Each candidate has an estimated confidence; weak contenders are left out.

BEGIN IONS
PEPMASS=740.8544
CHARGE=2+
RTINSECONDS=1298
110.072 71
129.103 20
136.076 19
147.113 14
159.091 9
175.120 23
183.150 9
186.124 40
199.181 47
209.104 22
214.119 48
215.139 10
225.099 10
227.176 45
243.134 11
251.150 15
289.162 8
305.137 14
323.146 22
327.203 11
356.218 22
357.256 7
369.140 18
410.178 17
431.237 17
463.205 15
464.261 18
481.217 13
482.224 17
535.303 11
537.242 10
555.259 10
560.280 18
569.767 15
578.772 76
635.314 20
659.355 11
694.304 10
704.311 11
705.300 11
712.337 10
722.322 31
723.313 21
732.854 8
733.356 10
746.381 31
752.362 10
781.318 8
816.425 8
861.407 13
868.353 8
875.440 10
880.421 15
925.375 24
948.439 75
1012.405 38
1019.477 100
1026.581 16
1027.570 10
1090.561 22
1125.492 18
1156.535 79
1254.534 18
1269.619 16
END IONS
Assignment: ILELSGSSSEDSEK, probability 99%
Calculated monoisotopic mass: 1479.6940 Da; Precursor mass error: +0.1 ppm; Backbone bonds with an ion: 7 of 13; Protein's organism: Homo sapiens; Measured neutral mass: 1479.694 Da
Peak assignments:
- 147.113: y1
- 781.318: y7
- 868.353: y8
- 925.375: y9
- 1012.405: y10
- 1125.492: y11
- 1254.534: y12
- 227.176: b2
- 356.218: b3
- 129.103: y1-H2O
- 199.181: a2

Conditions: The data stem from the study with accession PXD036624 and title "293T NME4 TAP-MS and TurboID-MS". Sample organism: Homo sapiens. Sample conditions: strain: HEK293T; material: cells; treatment: bait: NME4. Proteolysis was carried out with trypsin. Mass spectrometer Q Exactive HF, fragmentation HCD.